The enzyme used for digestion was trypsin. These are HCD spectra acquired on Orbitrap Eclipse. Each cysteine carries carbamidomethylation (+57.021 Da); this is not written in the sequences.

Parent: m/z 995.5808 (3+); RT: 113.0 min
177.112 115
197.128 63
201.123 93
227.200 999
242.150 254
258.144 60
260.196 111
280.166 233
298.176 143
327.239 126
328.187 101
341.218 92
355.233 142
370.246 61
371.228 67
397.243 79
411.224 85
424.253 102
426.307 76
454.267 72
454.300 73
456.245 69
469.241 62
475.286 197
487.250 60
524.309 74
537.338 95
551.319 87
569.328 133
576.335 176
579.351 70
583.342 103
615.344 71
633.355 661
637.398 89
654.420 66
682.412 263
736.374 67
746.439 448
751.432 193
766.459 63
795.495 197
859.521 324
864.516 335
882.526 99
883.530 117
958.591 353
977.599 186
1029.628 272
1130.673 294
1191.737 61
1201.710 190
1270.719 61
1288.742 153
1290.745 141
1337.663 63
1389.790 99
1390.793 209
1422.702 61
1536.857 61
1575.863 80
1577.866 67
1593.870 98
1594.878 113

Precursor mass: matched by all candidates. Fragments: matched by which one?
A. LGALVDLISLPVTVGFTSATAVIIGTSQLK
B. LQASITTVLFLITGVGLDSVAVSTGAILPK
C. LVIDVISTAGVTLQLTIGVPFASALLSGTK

A: LGALVDLISLPVTVGFTSATAVIIGTSQLK. Series b and y, matched ions: 22 for A, 1 for B and 1 for C.

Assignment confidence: very strong, 99%
What each peak is: 633.355 y6; 746.439 y7; 958.591 y9; 864.516 b9-18; 859.521 y8; 1130.673 y11; 1029.628 y10; 682.412 b7; 242.150 b3; 280.166 int(SLP-18); 795.495 b8; 475.286 y4; 1201.710 y12; 977.599 b10-18; 576.335 y5; 1288.742 y13; 298.176 int(SLP); 355.233 b4; 569.328 b6; 327.239 a4; 1594.878 y16 M+1; 260.196 y2; 328.187 int(LVD); 882.526 b9; 1389.790 y14; 1593.870 y16; 201.123 int(IS); 341.218 int(GALV); 551.319 b6-18; 1575.863 y16-18; 397.243 int(SLPV); 426.307 a5; 454.300 b5; 454.267 int(PVTVG); 615.344 y6-18; 371.228 y3-17; 654.420 a7; 197.128 int(PV); 1191.737 b12; 1536.857 y15; 370.246 y3-18; 258.144 int(TVG)